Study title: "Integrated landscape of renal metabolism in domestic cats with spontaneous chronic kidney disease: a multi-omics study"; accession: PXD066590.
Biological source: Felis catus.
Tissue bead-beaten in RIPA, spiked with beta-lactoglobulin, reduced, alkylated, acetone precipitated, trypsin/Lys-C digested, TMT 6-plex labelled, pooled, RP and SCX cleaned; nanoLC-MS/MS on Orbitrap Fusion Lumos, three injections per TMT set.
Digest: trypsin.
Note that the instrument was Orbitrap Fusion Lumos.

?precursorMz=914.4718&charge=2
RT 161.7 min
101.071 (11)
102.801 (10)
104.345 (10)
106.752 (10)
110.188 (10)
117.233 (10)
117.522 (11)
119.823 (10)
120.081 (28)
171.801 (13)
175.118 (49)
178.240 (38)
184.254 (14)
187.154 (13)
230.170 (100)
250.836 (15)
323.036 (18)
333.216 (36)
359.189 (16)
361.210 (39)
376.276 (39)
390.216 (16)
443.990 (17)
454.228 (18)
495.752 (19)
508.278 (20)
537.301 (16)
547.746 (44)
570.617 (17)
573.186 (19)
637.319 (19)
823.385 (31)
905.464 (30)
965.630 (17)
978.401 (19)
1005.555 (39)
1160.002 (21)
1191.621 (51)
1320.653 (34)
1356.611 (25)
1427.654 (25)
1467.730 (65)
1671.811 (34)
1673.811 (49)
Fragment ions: y1 (175.118), y9 (1005.555), y11 (1191.621), y12 (1320.653), y13 (1467.730), b1 (361.210), b2 (508.278), b3 (637.319), b5 (823.385), b10 (1356.611), b11 (1427.654), a1 (333.216), prec-18^2+ (905.464), Imm-F (120.081), tag ion (230.170)
Peptide candidates:
1. [TMT6plex]-MFEGEMASLMAILR, confident
Modified residues: a TMT 6/10/11-plex tag on the N-terminus; Formula: C77[13C]4H135N18[15N]O22S3; Precursor mass error: -0.3 ppm; Explained intensity: 52%; Backbone bonds with an ion: 7 of 13; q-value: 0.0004; Measured neutral mass: 1826.929 Da; Order taken from the database: G4-E5, M6-M10